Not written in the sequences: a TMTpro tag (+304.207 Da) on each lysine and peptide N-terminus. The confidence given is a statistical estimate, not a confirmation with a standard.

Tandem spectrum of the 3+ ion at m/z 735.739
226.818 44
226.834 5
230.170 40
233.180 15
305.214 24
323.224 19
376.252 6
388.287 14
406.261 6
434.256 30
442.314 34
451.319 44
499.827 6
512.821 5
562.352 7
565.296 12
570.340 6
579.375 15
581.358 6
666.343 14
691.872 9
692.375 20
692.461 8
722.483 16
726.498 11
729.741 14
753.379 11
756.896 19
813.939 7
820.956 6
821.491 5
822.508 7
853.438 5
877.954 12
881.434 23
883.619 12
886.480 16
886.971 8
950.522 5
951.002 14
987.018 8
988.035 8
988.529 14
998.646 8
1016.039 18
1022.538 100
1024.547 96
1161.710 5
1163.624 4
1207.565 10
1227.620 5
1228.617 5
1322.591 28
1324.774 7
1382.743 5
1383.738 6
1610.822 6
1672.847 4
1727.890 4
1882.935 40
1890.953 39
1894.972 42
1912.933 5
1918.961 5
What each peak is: 451.319 -> y1, 883.619 -> y2, 442.314 -> y2 2+, 998.646 -> y3, 499.827 -> y3 2+, 1161.710 -> y4, 581.358 -> y4 2+, 1324.774 -> y5, 820.956 -> y8 2+, 886.480 -> y9 2+, 434.256 -> b1, 565.296 -> b2, 666.343 -> b3, 753.379 -> b4, 881.434 -> b5, 1207.565 -> b7, 1322.591 -> b8, 877.954 -> b9 2+, 406.261 -> a1, 853.438 -> a5, 729.741 -> p-H2O 3+, 305.214 -> intact tag
Candidate sequences: {"EMTSQYYDKK": 0.99}
Modifications: only the fixed ones
Chemical formula: C80[13C]21H160N16[15N]6O29S
Explained intensity: 32%
Cleavages seen: 9 of 9
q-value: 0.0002
Precursor neutral mass: 2204.195 Da
Stretches of unproven order: none

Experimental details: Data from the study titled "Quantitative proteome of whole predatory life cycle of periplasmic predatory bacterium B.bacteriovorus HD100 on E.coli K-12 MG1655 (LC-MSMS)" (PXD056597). The sample derives from Bdellovibrio bacteriovorus HD100. Conditions of this sample: strain: HD100 and K-12 MG1655; material: cell pellet; genotype: wild type; medium: Ca/HEPES buffer. The proteins had been digested by trypsin. MS/MS acquired on Orbitrap Fusion Lumos.